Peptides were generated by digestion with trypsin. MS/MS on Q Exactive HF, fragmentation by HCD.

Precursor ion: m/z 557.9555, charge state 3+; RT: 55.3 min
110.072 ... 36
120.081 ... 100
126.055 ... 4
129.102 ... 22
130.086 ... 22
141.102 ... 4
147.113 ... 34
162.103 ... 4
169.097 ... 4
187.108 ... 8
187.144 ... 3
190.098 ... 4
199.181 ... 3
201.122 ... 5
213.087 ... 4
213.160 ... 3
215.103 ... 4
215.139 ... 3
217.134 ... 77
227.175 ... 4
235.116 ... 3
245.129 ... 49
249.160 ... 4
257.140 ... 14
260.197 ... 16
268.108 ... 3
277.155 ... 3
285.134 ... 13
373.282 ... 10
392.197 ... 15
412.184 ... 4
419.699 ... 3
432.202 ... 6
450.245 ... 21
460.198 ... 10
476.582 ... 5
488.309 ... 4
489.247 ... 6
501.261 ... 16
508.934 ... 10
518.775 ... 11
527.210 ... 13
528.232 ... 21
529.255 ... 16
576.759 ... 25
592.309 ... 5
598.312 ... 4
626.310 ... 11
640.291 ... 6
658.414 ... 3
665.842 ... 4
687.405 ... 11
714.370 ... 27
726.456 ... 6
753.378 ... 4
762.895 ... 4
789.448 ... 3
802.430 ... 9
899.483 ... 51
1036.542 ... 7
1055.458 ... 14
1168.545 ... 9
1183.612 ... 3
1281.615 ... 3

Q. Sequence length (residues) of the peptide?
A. 14 amino acid residues.

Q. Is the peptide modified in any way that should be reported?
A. No reportable modification.

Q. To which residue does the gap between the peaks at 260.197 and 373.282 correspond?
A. The separation is 113.085, consistent with leucine or isoleucine (L/I) at residue mass 113.084.

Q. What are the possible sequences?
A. FPPFFHPDAQDLLK - 0.99

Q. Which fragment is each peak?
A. imm(H) 110.072, imm(F) 120.081, y1-H2O 129.102, y1-NH3 130.086, y1 147.113, y3^2 187.144, internal LL-CO 199.181, internal PD 213.087, a2 217.134, internal LL 227.175, b2 245.129, internal FH-CO 257.140, y2 260.197, internal FH 285.134, y3 373.282, internal PFF 392.197, internal PDAQ 412.184, internal FFH 432.202, y8^2 450.245, y12^3 476.582, y4 488.309, b4 489.247, y13^3 508.934, y9^2 518.775, internal PDAQD 527.210, internal PFFH 529.255, y10^2 592.309, internal PPFFH 626.310, internal PDAQDL 640.291, y11^2 665.842, y6 687.405, y12^2 714.370, y13^2 762.895, y7 802.430, y8 899.483, y9 1036.542, y10 1183.612